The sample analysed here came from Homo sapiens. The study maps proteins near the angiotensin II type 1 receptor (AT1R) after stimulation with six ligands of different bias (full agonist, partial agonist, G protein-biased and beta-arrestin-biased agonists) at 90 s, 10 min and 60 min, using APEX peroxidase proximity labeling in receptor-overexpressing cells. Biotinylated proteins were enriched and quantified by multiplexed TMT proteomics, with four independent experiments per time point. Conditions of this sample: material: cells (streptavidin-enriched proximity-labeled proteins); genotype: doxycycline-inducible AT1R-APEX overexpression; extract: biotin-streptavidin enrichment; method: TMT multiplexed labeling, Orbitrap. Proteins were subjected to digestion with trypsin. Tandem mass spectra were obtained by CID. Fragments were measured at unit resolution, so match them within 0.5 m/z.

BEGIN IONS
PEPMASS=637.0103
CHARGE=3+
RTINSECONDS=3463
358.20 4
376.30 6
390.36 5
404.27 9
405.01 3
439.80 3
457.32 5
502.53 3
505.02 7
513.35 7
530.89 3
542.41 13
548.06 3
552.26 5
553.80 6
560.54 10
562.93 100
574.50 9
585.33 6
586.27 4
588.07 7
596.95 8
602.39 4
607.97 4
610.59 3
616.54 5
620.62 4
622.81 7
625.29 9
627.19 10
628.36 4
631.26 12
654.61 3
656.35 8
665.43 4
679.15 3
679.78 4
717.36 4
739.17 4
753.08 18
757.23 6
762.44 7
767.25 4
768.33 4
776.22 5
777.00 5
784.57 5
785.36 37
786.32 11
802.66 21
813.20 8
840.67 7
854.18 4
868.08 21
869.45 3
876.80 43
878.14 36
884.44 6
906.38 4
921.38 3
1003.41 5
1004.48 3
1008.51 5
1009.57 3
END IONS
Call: none found